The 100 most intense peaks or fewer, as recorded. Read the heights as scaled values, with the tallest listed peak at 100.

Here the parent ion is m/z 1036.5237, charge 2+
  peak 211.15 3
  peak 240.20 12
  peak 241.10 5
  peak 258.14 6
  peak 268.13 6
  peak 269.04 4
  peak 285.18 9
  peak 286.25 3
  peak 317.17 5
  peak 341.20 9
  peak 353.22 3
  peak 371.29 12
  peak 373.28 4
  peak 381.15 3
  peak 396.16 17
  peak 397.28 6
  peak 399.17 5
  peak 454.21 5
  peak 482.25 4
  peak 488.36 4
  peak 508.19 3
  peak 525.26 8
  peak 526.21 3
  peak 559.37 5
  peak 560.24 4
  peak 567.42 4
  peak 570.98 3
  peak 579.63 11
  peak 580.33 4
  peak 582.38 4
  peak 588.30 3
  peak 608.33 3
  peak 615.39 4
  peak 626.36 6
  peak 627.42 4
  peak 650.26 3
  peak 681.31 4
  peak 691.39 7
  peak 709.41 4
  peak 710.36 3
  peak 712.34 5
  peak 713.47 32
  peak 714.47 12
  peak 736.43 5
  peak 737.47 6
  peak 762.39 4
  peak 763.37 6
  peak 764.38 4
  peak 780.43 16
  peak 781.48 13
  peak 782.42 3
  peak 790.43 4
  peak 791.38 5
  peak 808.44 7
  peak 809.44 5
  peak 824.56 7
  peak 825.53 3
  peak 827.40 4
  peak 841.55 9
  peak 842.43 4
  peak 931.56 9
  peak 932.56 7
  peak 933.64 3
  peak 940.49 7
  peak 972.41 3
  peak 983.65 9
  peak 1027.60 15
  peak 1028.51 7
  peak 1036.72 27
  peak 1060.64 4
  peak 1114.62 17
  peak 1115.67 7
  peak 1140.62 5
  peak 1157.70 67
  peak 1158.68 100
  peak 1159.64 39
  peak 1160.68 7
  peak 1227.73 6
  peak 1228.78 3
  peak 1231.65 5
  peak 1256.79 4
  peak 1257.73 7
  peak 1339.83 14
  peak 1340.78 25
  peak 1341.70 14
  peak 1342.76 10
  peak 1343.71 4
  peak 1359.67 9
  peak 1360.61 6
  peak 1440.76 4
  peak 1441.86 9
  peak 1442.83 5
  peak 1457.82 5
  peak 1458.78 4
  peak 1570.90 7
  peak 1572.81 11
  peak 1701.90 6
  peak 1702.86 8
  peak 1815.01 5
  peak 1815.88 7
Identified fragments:
b2-H2O: 240.20
b2: 258.14
b3-H2O: 353.22
b3: 371.29
y3: 373.28
b4-H2O: 482.25
y4: 488.36
b5: 615.39
b6-H2O: 712.34
y6: 713.47
y6+i: 714.47
y7-NH3: 824.56
y7-NH3+i: 825.53
b7-H2O: 827.40
y7: 841.55
y7+i: 842.43
y10: 1114.62
y10+i: 1115.67
y11: 1227.73
y11+i: 1228.78
b11: 1231.65
y12: 1342.76
y12+i: 1343.71
b12: 1359.67
b12+i: 1360.61
y13-NH3: 1440.76
y13: 1457.82
y13+i: 1458.78
y14: 1572.81
y15: 1701.90
y15+i: 1702.86
y16: 1815.01
y16+i: 1815.88
Proposed sequence: EKIEDDDLSSVQPQDLLK
Reliability: 99%
PTMs: none | Chemical formula: C88H146N22O35 | Calculated mass: 2071.0321 Da | Share of listed intensity explained: 28% | Bonds covered: 11 of 17 | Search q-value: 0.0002

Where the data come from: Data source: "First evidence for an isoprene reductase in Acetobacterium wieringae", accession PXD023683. Proteolysis was carried out with trypsin. How were the spectra acquired? On Orbitrap Fusion Lumos, using HCD. Fragment tolerance: 0.5 m/z.